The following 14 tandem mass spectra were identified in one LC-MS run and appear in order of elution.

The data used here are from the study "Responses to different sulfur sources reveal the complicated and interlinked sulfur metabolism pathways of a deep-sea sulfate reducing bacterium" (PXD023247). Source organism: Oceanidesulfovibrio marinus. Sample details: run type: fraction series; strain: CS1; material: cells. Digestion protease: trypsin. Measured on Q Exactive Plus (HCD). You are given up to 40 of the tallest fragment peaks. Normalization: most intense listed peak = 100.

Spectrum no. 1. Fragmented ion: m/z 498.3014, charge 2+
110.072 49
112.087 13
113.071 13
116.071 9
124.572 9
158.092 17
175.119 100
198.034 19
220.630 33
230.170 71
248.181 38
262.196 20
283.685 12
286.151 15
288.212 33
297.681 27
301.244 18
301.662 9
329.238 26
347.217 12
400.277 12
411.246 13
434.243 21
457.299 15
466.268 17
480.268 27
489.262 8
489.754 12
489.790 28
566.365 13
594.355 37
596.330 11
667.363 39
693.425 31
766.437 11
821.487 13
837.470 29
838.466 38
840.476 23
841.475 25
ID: [+229.1629]-VAGHVQR (99%)
PTMs: a TMT 6/10/11-plex tag on the N-terminus | Calculated monoisotopic mass: 994.5875 Da | Mass error: +0.7 ppm | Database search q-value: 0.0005 | Source protein: NADH-quinone oxidoreductase subunit H (nuoH, A0A6P1ZP65) | Species: Oceanidesulfovibrio marinus
Fragment assignments:
175.12  y1
230.17  cleaved tag
110.07  immonium H
667.36  y6
594.36  b4
693.43  b5
489.79  precursor-NH3^2
297.68  b4^2
329.24  b1
301.24  a1
158.09  y1-NH3
457.30  b3
286.15  y2-NH3
821.49  b6
411.25  b6^2
566.37  a4
112.09  immonium R-NH3
400.28  b2
347.22  b5^2
596.33  y5

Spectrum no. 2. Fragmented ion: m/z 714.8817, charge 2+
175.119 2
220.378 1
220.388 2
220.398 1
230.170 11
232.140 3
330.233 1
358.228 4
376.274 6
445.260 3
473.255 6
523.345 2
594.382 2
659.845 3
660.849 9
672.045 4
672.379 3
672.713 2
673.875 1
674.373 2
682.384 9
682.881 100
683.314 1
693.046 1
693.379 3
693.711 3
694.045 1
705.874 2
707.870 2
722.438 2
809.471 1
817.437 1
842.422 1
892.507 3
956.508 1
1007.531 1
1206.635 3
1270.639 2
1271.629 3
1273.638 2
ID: [+229.1629]-QDM[+15.9949]SQAFK[+229.1629] (90%)
PTMs: a TMT 6/10/11-plex tag on the N-terminus, oxidation on M3 and a TMT 6/10/11-plex tag on K8 | Calculated monoisotopic mass: 1427.7484 Da | Mass error: +0.3 ppm | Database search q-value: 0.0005 | Source protein: Phosphate uptake regulator PhoU (DQK91_12530, A0A6P1ZI39) | Species: Oceanidesulfovibrio marinus
Fragment assignments:
682.88  precursor-CH4SO^2
230.17  cleaved tag
473.26  b2
376.27  y1
358.23  b1
445.26  a2
892.51  y6-CH4SO
523.35  y2
705.87  precursor-H2O^2
722.44  y4
594.38  y3
330.23  a1
956.51  y6
809.47  y5
1007.53  y7-CH4SO
842.42  b6-CH4SO

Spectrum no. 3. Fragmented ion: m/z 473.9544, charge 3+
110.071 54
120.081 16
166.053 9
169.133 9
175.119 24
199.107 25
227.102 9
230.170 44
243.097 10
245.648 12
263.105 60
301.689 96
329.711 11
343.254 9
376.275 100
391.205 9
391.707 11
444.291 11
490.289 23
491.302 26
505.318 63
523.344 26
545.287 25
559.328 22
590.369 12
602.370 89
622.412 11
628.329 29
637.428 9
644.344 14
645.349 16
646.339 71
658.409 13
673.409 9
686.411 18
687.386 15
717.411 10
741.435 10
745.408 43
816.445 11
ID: [+229.1629]-ITDVTAVDK[+229.1629] (99%)
PTMs: a TMT 6/10/11-plex tag on the N-terminus and a TMT 6/10/11-plex tag on K9 | Calculated monoisotopic mass: 1418.8386 Da | Mass error: +1.9 ppm | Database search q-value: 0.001
Fragment assignments:
376.28  y1
230.17  cleaved tag
491.30  y2
559.33  b3
590.37  y3
741.44  b5-H2O
343.25  b1
Further peaks fit a co-eluting peptide: [+229.1629]-WETVAPEK[+229.1629], charge 3, m/z 473.28; its peaks: y2 505.32, y3 602.37, b3 646.34, y4 673.41, b4 745.41, b5 816.45

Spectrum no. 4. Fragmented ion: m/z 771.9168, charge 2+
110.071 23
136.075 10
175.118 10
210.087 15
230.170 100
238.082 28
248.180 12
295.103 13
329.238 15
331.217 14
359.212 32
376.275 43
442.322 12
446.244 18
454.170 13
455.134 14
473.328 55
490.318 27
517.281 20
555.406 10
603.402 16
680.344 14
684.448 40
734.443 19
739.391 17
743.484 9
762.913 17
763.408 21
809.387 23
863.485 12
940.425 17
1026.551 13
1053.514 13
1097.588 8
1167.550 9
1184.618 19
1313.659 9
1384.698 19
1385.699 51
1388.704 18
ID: [+229.1629]-ESAYEMLNK[+229.1629] (99%)
PTMs: a TMT 6/10/11-plex tag on the N-terminus and a TMT 6/10/11-plex tag on K9 | Calculated monoisotopic mass: 1541.8165 Da | Mass error: +1.6 ppm | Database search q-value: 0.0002
Fragment assignments:
230.17  cleaved tag
376.28  y1
359.21  b1
490.32  y2
809.39  b5
763.41  precursor-NH3^2
517.28  b3
1184.62  y8
734.44  y4
446.24  b2
940.43  b6
762.91  precursor-H2O^2
603.40  y3
680.34  b4
331.22  a1
1053.51  b7
1026.55  y6
863.49  y5
136.08  immonium Y
1167.55  b8
1097.59  y7

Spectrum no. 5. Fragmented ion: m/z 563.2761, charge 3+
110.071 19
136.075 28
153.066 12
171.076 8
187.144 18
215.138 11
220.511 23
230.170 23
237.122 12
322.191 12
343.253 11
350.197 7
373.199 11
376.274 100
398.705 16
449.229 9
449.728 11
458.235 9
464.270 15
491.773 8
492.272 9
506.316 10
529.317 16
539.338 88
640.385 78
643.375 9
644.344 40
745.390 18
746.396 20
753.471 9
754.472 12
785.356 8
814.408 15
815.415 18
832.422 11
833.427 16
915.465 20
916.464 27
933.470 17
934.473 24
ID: [+229.1629]-YLHMEFGGGEYR (90%)
PTMs: a TMT 6/10/11-plex tag on the N-terminus | Calculated monoisotopic mass: 1686.8027 Da | Mass error: +2.2 ppm | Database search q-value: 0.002 | Source protein: Hsp20/alpha crystallin family protein (DQK91_13535, A0A6P1ZF78) | Species: Oceanidesulfovibrio marinus
Fragment assignments:
136.08  immonium Y
230.17  cleaved tag
110.07  immonium H
322.19  b3^2
506.32  b2
643.38  b3
785.36  y7

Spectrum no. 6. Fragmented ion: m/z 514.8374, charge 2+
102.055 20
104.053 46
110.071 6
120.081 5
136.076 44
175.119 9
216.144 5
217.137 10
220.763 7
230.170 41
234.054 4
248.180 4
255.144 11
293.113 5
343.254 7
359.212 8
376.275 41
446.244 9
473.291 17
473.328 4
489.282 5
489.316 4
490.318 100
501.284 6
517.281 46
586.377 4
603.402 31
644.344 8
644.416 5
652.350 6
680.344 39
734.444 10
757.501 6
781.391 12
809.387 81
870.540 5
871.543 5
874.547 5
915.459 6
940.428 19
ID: [+229.1629]-LVTTLPR (90%)
PTMs: a TMT 6/10/11-plex tag on the N-terminus | Calculated monoisotopic mass: 1027.6593 Da | Mass error: +0.9 ppm | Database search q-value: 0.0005
Fragment assignments:
230.17  cleaved tag
255.14  y2-NH3
175.12  y1
343.25  b1
757.50  b5
644.42  b4
Further peaks fit a co-eluting peptide: [+229.1629]-ESAYEMLNK[+229.1629], charge 3, m/z 514.95; its peaks: y1 376.28, b2 446.24, y2 490.32, b3 517.28, y3 603.40, b4 680.34, y4 734.44, b5 809.39, b6 940.43

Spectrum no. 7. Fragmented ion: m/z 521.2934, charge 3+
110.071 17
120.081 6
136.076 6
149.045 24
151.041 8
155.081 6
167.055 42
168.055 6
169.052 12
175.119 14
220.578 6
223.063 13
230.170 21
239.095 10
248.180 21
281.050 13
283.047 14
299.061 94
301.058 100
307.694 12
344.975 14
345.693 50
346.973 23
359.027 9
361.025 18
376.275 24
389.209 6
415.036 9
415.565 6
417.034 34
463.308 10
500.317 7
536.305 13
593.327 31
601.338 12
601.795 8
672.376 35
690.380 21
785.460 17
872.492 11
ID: [+229.1629]-LEEALSPGC[+57.0215]K[+229.1629] (99%)
PTMs: a TMT 6/10/11-plex tag on the N-terminus, carbamidomethylation on C9 and a TMT 6/10/11-plex tag on K10 | Calculated monoisotopic mass: 1560.8587 Da | Mass error: -0.2 ppm | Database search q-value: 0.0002
Fragment assignments:
345.69  y4^2
672.38  b4
593.33  y3
376.28  y1
690.38  y4
230.17  cleaved tag
785.46  b5
536.31  y2
601.34  b3
872.49  b6
601.80  y9-NH3^2
389.21  y5^2

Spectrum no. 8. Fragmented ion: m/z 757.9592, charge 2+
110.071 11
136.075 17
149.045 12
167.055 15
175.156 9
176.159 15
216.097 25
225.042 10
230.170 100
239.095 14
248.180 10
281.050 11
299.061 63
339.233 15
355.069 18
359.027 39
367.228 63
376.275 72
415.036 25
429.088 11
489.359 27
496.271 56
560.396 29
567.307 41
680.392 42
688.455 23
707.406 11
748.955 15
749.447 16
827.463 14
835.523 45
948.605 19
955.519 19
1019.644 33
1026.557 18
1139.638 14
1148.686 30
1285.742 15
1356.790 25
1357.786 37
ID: [+229.1629]-HEAIFQALK[+229.1629] (99%)
PTMs: a TMT 6/10/11-plex tag on the N-terminus and a TMT 6/10/11-plex tag on K9 | Calculated monoisotopic mass: 1513.9022 Da | Mass error: +1.1 ppm | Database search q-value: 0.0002
Fragment assignments:
230.17  cleaved tag
376.28  y1
367.23  b1
496.27  b2
835.52  y5
680.39  b4
567.31  b3
1019.64  y7
1148.69  y8
560.40  y3
489.36  y2
688.46  y4
955.52  b6
948.61  y6
1026.56  b7
749.45  precursor-NH3^2
339.23  a1
748.96  precursor-H2O^2
827.46  b5
1139.64  b8
110.07  immonium H

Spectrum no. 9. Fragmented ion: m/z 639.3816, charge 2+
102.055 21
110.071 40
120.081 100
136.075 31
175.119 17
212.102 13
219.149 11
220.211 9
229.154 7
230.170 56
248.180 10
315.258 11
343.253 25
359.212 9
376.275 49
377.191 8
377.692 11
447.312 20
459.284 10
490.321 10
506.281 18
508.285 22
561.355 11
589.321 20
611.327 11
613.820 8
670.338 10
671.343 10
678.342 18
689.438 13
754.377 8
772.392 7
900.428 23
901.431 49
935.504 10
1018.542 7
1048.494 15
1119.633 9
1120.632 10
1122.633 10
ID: [+229.1629]-IMDIAEK[+229.1629] (85%)
PTMs: a TMT 6/10/11-plex tag on the N-terminus and a TMT 6/10/11-plex tag on K7 | Calculated monoisotopic mass: 1276.7467 Da | Mass error: +1.6 ppm | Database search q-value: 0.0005 | Source protein: Uncharacterized protein (DQK91_08250, A0A6P1ZKW6) | Species: Oceanidesulfovibrio marinus
Fragment assignments:
230.17  cleaved tag
376.28  y1
343.25  b1
102.06  immonium E
589.32  b3
689.44  y4
315.26  a1
935.50  y6

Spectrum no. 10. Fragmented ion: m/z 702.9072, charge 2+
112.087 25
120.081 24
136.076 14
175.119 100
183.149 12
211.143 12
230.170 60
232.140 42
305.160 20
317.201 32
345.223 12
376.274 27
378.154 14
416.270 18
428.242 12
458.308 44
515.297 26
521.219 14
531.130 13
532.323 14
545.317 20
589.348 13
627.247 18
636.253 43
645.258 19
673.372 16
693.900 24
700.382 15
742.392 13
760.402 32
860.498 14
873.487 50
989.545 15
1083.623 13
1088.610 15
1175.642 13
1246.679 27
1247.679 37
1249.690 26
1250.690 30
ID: [+229.1629]-SVEQSLPLFR (99%)
PTMs: a TMT 6/10/11-plex tag on the N-terminus | Calculated monoisotopic mass: 1403.7976 Da | Mass error: +1.6 ppm | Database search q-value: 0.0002
Fragment assignments:
175.12  y1
230.17  cleaved tag
873.49  b6
760.40  b5
317.20  b1
515.30  y4-NH3
112.09  immonium R-NH3
120.08  immonium F
693.90  precursor-H2O^2
545.32  b3
305.16  y2-NH3
416.27  b2
673.37  b4
1088.61  y9
989.55  y8
860.50  y7
532.32  y4
742.39  b5-H2O
1083.62  b8
183.15  LP-CO internal
211.14  LP internal

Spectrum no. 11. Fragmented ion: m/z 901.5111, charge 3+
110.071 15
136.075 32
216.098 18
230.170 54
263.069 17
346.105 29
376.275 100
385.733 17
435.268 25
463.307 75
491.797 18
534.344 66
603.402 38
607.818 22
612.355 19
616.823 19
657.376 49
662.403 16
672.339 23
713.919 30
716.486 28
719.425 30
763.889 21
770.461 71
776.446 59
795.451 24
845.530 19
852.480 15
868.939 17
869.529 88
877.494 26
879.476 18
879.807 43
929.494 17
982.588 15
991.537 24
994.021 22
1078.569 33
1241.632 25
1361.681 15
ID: [+229.1629]-K[+229.1629]LPDDLSAQYMHEIGGLK[+229.1629] (90%)
PTMs: a TMT 6/10/11-plex tag on the N-terminus, a TMT 6/10/11-plex tag on K1 and a TMT 6/10/11-plex tag on K18 | Calculated monoisotopic mass: 2701.5082 Da | Mass error: +1.2 ppm | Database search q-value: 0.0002 | Source protein: Uncharacterized protein (DQK91_19975, A0A6P1ZBJ6) | Species: Oceanidesulfovibrio marinus
Fragment assignments:
376.28  y1
230.17  cleaved tag
603.40  y4
136.08  immonium Y
713.92  b9^2
716.49  y5
795.45  b10^2
994.02  b13^2
845.53  y6
491.80  y7^2
929.49  b12^2
110.07  immonium H
982.59  y7
Further peaks fit a co-eluting peptide: [+229.1629]-DVNVLVM[+15.9949]DTEVYSNTGGQASK[+229.1629], charge 3, m/z 901.13; its peaks: y2 463.31, y3 534.34, b4 657.38, y4 662.40, y5 719.43, b5 770.46, y6 776.45, b6 869.53, y7 877.49, y8 991.54, y9 1078.57, y10 1241.63, b10 1361.68

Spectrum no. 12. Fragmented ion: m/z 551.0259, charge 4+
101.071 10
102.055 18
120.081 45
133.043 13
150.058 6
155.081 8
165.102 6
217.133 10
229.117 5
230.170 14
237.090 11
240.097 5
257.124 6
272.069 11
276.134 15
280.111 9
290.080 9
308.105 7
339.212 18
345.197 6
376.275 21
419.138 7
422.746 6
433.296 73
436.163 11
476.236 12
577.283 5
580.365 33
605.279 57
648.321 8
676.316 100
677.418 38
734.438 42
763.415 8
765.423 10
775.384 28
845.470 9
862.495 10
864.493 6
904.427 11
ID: [+229.1629]-DMEAVEC[+57.0215]FQQGPFGK[+229.1629] (99%)
PTMs: a TMT 6/10/11-plex tag on the N-terminus, carbamidomethylation on C7 and a TMT 6/10/11-plex tag on K15 | Calculated monoisotopic mass: 2200.0699 Da | Mass error: +2.1 ppm | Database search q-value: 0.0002 | Source protein: C4-dicarboxylate ABC transporter (DQK91_02275, A0A6P1ZQB6) | Species: Oceanidesulfovibrio marinus
Fragment assignments:
676.32  b4
433.30  y2
605.28  b3
120.08  immonium F
734.44  y5
677.42  y4
580.37  y3
775.38  b5
376.28  y1
339.21  y4^2
102.06  immonium E
276.13  FQ internal
230.17  cleaved tag
133.04  immonium C(cam)
476.24  b2
904.43  b6
436.16  C[+57.0215]FQ internal
272.07  EC[+57.0215]-H2O internal
862.50  y6
101.07  immonium Q
280.11  C[+57.0215]F-CO internal
845.47  y6-NH3
290.08  EC[+57.0215] internal
648.32  a4
155.08  GP internal
308.11  C[+57.0215]F internal
345.20  b1
257.12  QQ internal
577.28  a3
229.12  VE internal

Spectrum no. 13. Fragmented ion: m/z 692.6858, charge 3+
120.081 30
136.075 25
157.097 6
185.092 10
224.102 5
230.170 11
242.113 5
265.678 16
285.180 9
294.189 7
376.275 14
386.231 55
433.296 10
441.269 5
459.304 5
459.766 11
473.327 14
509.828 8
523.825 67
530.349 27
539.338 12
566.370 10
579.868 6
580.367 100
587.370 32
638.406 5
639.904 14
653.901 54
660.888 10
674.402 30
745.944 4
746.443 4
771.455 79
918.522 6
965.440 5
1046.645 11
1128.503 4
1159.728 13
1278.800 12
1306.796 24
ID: [+229.1629]-FEADESGYYFVYK[+229.1629] (90%)
PTMs: a TMT 6/10/11-plex tag on the N-terminus and a TMT 6/10/11-plex tag on K13 | Calculated monoisotopic mass: 2075.0294 Da | Mass error: +3.0 ppm | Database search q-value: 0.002
Fragment assignments:
120.08  immonium F
136.08  immonium Y
376.28  y1
539.34  y2
230.17  cleaved tag
965.44  b7
638.41  y3
1128.50  b8

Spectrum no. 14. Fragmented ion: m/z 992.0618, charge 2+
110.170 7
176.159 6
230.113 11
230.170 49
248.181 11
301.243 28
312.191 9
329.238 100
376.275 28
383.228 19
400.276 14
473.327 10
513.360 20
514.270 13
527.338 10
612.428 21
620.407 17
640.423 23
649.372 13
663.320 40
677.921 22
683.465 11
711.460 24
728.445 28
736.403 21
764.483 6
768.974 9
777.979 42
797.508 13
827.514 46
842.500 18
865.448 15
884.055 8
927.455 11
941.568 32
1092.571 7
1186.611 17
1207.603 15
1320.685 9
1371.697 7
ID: [+229.1629]-VALVANPMGGTFGYK[+229.1629] (99%)
PTMs: a TMT 6/10/11-plex tag on the N-terminus and a TMT 6/10/11-plex tag on K15 | Calculated monoisotopic mass: 1982.1065 Da | Mass error: +1.3 ppm | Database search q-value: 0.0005 | Source protein: 2Fe-2S iron-sulfur cluster binding domain-containing protein (E8L03_11880, A0ABX6NH41) | Species: Oceanidesulfovibrio marinus
Fragment assignments:
329.24  b1
230.17  cleaved tag
376.28  y1
301.24  a1
612.43  b4
513.36  b3
1186.61  y9
400.28  b2
797.51  b6
683.47  b5
1371.70  y11
Further peaks fit a co-eluting peptide: [+229.1629]-TLK[+229.1629]PLLDDTVVIDVQESGSEK[+229.1629], charge 3, m/z 991.91; its peaks: y4 649.37, y5 736.40, y6 865.45, y8 1092.57, y9 1207.60, y10 1320.69